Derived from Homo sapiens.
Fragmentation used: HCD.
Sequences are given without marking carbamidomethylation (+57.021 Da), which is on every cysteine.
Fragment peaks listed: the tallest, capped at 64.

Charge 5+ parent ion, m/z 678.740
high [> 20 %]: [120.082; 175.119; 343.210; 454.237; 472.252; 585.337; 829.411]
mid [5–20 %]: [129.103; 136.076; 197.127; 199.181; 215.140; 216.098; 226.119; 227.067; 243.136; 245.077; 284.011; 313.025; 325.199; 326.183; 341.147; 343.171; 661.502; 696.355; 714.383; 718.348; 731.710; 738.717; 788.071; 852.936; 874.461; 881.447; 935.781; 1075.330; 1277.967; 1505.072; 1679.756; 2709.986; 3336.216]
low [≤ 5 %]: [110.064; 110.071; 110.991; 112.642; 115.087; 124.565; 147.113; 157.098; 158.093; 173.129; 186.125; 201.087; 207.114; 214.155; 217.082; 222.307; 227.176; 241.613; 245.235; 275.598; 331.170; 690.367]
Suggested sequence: PQDILEVKERVEKNTMFSSQAEDELEPAR selected as M+1
Confidence: 0.45
Lower-ranked matches: PQDILEVKERVEKN(deam)TMFSSQAEDELEPAR - 0.25; PQDILEVKERVEKNTMFSSQ(deam)AEDELEPAR - 0.15
Measured neutral mass: 3388.664 Da (M+1 peak)
Assigned peaks (top candidate): 175.119 is y(1) | 343.210 is y(3) | 472.252 is y(4) | 585.337 is y(5) | 714.383 is y(6) | 829.411 is y(7) | 226.119 is b(2) | 341.147 is b(3) | 454.237 is b(4) | 696.355 is b(6) | 158.093 is y(1)-NH3 | 325.199 is y(3)-H2O | 326.183 is y(3)-NH3 | 199.181 is int. IL-CO | 201.087 is int. AE | 215.140 is int. LE-CO | 216.098 is int. NT | 217.082 is int. ED-CO | 227.067 is int. ED-H2O | 227.176 is int. IL | 243.136 is int. LE | 245.077 is int. ED | 120.082 is immonium F